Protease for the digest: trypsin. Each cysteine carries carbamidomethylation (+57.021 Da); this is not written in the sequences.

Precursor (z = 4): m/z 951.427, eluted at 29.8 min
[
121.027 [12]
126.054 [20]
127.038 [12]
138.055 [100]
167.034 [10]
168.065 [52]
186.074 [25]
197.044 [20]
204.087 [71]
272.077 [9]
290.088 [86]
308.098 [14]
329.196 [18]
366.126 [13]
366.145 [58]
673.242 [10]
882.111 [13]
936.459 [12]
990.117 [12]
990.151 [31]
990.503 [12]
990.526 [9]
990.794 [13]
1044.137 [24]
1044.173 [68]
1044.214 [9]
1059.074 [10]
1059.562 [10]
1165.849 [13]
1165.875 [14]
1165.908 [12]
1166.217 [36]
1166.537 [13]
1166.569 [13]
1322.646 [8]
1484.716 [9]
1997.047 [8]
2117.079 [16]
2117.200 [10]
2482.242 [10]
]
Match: unknown
Precursor neutral mass: 3801.679 Da